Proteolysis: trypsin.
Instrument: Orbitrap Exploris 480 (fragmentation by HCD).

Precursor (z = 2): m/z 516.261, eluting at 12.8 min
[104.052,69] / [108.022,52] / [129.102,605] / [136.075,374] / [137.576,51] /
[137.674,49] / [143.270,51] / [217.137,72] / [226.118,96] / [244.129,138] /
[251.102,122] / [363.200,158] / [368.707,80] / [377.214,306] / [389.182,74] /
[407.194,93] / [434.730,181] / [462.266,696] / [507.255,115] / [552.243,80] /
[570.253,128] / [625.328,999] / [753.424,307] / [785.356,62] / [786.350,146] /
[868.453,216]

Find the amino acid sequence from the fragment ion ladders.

Neutral mass 1030.507 Da (precursor m/z 516.261, 2+).

y series (read from the C-terminus; start 19.018, water plus a proton):
y? 363.200: +344.182 = an unassigned stretch
y? 462.266: +99.066 = V
y? 625.328: +163.062 = Y
y? 753.424: +128.096 = K
y? 868.453: +115.029 = D
Difference between MH+ and the last y ion: 163.06 = Y

b series (read from the N-terminus; start 1.007, a proton):
b? 407.194: +406.187 = an unassigned stretch
b? 570.253: +163.059 = Y

From these steps alone: YDKYV[344.182 Da].

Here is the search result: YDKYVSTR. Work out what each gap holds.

Gap 344.182 -> STR (344.181)
Peptide mass: 1030.508 Da (calculated).

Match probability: 0.99
Fragment assignments:
136.075  immonium Y
244.129  int(DK)
251.102  a2
363.200  y3
368.707  y6-NH3^2
377.214  y6^2
389.182  b3-H2O
407.194  b3
434.730  y7^2
462.266  y4
507.255  parent-H2O^2
552.243  b4-H2O
570.253  b4
625.328  y5
753.424  y6
868.453  y7